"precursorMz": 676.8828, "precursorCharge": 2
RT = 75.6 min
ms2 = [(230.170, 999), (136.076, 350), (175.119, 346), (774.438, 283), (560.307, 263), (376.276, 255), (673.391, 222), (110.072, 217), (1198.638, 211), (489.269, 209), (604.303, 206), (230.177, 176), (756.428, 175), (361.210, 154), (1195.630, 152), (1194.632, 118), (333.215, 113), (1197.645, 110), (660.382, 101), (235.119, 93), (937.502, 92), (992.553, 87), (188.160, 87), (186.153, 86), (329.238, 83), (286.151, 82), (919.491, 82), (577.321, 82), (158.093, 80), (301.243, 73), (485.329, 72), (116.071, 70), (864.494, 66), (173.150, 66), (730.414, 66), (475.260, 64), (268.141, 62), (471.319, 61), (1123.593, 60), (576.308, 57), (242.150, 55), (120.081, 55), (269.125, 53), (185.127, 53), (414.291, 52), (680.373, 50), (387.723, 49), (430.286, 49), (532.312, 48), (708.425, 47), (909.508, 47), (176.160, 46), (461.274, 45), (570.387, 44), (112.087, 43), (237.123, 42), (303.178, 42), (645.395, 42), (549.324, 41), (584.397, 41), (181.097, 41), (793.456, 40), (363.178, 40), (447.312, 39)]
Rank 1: (tmt)-MQALTYLQR
Posterior probability: 0.99
Mods: a TMT 6/10/11-plex tag on the N-terminus | Molecular formula: C57[13C]4H102N15[15N]O16S | Theoretical neutral mass: 1351.7485 Da | Precursor mass error: +1.9 ppm | Intensity explained: 54% | Cleavages seen: 8 of 8 | From protein: Golgi-specific brefeldin A-resistance guanine nucleotide exchange factor 1 (GBF1, Q92538) | Residues: 1563-1571 | Neutral mass: 1351.751 Da
Identified fragments: imm(R-NH3) at 112.09, imm(Y) at 136.08, y1-NH3 at 158.09, y1 at 175.12, whole tag at 230.17, y2-NH3 at 286.15, y2 at 303.18, a1 at 333.22, b1 at 361.21, a2 at 461.27, b2 at 489.27, a3 at 532.31, b3 at 560.31, a4 at 645.40, b4 at 673.39, y5 at 680.37, b5-H2O at 756.43, b5 at 774.44, y6 at 793.46, y7 at 864.49, a6 at 909.51, b6-H2O at 919.49, b6 at 937.50, y8 at 992.55

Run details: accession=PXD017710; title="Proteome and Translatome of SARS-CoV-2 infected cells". Material from Homo sapiens was analysed. Conditions of this sample: run type: fraction series; material: cells; fraction: 7. Proteins were cut into peptides with trypsin. Spectra were recorded on Q Exactive HF using HCD fragmentation.